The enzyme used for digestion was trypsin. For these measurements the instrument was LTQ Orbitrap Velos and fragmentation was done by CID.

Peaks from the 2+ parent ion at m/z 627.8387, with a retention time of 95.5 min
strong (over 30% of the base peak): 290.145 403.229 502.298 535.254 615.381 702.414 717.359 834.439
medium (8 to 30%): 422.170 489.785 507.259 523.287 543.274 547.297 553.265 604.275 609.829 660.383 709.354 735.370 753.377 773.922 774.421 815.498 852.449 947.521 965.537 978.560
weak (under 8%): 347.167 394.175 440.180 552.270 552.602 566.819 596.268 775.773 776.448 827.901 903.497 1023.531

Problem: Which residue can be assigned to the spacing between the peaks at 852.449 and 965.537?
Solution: The match is leucine or isoleucine (L/I): gap 113.088, residue mass 113.084.

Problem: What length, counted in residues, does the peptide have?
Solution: It contains 10 residues.

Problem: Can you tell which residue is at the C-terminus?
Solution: Arginine, symbol R.

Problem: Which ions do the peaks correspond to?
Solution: y2 +DR = 290.145 | y3 +L = 403.229 | y4 +V = 502.298 | y5 +L = 615.381 | y6 +S = 702.414 | y7 +L = 815.498 | y8 +Y = 978.560 | y8 2+ = 489.785 | b3 +EFY = 440.180 | b4 +L = 553.265 | b6 +SL = 753.377 | b7 +V = 852.449 | b8 +L = 965.537 | b3-H2O = 422.170 | b4-H2O = 535.254 | b6-H2O = 735.370 | b7-H2O = 834.439 | b8-H2O = 947.521

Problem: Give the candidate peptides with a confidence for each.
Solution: EFYLSLVLDR, high, 99%

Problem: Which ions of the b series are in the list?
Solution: b3, b4, b6, b7 and b8.

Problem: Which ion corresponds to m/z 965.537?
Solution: m/z 965.537 corresponds to b8, i.e. the first 8 residues (EFYLSLVL), charge 1+.

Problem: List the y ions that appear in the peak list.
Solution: y2, y3, y4, y5, y6, y7 and y8.

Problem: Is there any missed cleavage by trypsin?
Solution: Missed sites: 0.